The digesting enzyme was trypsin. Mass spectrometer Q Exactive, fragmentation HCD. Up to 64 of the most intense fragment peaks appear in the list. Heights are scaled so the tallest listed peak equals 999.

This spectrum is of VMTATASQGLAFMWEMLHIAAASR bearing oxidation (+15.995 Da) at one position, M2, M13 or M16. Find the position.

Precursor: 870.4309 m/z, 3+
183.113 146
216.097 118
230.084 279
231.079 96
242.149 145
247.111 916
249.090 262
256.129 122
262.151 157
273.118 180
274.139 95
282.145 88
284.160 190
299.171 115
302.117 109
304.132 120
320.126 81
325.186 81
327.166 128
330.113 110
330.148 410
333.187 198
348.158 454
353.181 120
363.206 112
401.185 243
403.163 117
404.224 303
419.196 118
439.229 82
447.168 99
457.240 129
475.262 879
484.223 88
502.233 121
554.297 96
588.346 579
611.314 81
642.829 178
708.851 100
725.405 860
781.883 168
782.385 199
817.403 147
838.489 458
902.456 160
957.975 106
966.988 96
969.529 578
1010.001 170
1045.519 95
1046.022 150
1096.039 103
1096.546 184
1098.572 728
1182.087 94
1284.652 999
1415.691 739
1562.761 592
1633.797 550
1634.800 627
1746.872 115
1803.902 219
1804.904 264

The modified residue is M2: VM[Oxidation]TATASQGLAFMWEMLHIAAASR. The modification must be on M2, not on M13, to fit b2 at 247.111, y12 at 1415.691 and y13 at 1562.761. On the basis of b2 at 247.111, y11 at 1284.652 and y12 at 1415.691, the site that fits is M2, not M16.

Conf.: near certain, 99%
Peak annotations: 183.113 b2-CH4SO | 216.097 int. SQ | 231.079 int. M[Oxidation]T-H2O | 242.149 int. GLA | 247.111 b2 | 249.090 int. M[Oxidation]T | 256.129 int. TAT-H2O | 262.151 y2 | 273.118 int. SQG | 274.139 int. TAT | 284.160 b3-CH4SO | 299.171 int. QGL | 302.117 int. M[Oxidation]TA-H2O | 320.126 int. M[Oxidation]TA | 330.148 b3-H2O | 333.187 y3 | 348.158 b3 | 363.206 y7++ | 401.185 b4-H2O | 404.224 y4 | 419.196 b4 | 447.168 int. MWE | 475.262 y5 | 502.233 b5-H2O | 588.346 y6 | 642.829 y11++ | 725.405 y7 | 781.883 y13++ | 782.385 y13++ iso1 | 817.403 y14++ | 838.489 y8 | 902.456 y16++ | 957.975 y17-NH3++ | 969.529 y9 | 1010.001 y18++ | 1045.519 y19++ | 1046.022 y19++ iso1 | 1096.039 y20++ | 1096.546 y20++ iso1 | 1098.572 y10 | 1182.087 y22++ | 1284.652 y11 | 1415.691 y12 | 1562.761 y13 | 1633.797 y14 | 1634.800 y14 iso1 | 1746.872 y15 | 1803.902 y16 | 1804.904 y16 iso1